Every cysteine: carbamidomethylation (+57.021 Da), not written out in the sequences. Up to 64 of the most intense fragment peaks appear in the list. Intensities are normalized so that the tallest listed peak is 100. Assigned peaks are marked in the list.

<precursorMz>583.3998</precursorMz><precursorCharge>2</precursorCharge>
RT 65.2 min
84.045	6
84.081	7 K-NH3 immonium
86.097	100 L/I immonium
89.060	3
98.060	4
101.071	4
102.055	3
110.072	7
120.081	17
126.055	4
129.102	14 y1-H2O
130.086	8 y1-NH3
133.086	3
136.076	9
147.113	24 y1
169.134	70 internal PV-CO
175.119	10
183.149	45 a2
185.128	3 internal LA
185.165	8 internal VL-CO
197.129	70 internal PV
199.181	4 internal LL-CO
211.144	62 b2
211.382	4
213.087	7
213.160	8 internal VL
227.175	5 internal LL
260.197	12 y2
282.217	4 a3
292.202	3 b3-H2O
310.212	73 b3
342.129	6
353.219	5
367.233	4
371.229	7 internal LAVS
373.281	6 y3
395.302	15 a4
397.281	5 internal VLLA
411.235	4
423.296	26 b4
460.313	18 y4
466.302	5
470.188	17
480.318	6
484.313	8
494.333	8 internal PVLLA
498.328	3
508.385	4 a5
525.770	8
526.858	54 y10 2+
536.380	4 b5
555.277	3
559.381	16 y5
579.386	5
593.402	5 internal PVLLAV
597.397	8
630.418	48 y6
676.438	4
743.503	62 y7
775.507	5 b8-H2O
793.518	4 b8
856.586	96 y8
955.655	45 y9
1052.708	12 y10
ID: LPVLLAVSLLK
Probability correct: 99%
Also possible: none in contention
PTMs: none; Theoretical neutral mass: 1164.7846 Da; Precursor error: +0.4 ppm; Share of listed intensity explained: 85%; Protein match: Conserved hypothetical membrane protein (H16_B2071, Q0JZH1); Residues: 1066-1076; Protein's organism: Cupriavidus necator; Precursor neutral mass: 1164.785 Da

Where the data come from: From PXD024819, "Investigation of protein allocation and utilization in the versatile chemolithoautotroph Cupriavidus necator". The sample was obtained from Cupriavidus necator H16. Recorded for this sample: strain: H16 (DSM 428); genome: GCA_000009285.2; material: whole cells; setting: chemostat steady state; medium: minimal medium, ammonium limitation (fructose carbon source); dilution rate: 0.20 per hour. Digestion was done with trypsin. Instrument: Q Exactive HF (fragmentation by HCD).